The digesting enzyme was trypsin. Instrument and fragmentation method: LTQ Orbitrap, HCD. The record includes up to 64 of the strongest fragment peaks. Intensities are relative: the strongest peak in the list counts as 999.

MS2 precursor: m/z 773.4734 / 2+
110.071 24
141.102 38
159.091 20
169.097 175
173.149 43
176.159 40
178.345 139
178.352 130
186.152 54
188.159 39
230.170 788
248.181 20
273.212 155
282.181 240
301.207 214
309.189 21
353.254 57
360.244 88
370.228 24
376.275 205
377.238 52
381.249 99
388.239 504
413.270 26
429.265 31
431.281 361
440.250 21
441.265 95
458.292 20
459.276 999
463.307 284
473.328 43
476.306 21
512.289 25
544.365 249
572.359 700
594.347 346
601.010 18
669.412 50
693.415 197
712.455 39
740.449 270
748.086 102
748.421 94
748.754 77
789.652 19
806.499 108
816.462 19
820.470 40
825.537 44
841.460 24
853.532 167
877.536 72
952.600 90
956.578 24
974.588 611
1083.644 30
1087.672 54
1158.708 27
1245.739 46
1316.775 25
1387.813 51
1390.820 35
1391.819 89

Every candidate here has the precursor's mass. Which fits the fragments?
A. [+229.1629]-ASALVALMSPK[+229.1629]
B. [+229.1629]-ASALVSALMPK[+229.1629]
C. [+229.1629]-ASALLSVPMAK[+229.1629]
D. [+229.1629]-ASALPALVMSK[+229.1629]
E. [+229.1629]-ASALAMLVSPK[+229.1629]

D
Ion matches (b and y): 10 for A, 10 for B, 9 for C, 19 for D and 10 for E.

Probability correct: 0.99
Assigned peaks:
141.10  internal PA-28
169.10  internal PA
230.17  tag ion
273.21  a1
282.18  internal ALP
301.21  b1
360.24  a2
370.23  b2-18
376.28  y1
381.25  internal PALV
388.24  b2
431.28  a3
441.27  b3-18
459.28  b3
463.31  y2
512.29  internal PALVM
544.37  a4
572.36  b4
594.35  y3
669.41  b5
693.42  y4
712.46  a6
740.45  b6
806.50  y5
825.54  a7
853.53  b7
877.54  y6
952.60  b8
956.58  y7-18
974.59  y7
1083.64  b9
1087.67  y8
1158.71  y9
1245.74  y10